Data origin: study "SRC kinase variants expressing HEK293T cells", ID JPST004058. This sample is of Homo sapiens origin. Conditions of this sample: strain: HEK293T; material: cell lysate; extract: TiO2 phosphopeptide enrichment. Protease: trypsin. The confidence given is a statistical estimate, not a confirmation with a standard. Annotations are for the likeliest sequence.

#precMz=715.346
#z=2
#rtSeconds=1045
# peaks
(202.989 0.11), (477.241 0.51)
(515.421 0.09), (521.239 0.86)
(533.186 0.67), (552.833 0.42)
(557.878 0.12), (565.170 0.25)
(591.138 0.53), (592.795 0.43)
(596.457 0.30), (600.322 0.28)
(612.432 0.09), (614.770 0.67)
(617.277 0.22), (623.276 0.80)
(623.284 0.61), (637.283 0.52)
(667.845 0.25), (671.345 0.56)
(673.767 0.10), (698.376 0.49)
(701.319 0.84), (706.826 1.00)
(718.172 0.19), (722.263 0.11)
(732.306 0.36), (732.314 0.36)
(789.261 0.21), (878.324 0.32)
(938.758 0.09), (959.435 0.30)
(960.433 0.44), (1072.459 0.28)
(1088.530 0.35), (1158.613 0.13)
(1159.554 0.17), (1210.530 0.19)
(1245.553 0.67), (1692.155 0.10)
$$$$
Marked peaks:
| m/z | ion |
|---|---|
| 732.306 | y5 |
| 959.435 | y7 +QV |
| 1245.553 | y10 +SAQ |
| 623.284 | y10++ |
| 698.376 | b7 |
| 614.770 | y10-NH3++ |
| 706.826 | precursor-NH3++ |
Possible peptides: {"AISAQQVY[Phospho]GEKR": "fairly high, 90%"}
Formula: C58H97N18O22P; Calculated mass: 1428.6762 Da; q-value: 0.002; Protein: Enhancer of polycomb homolog 1 (EPC1, Q9H2F5); Measured neutral mass: 1428.677 Da; Residues whose order the peaks leave open: A1-I2, S3-Q5, Q6-V7, Y8-R12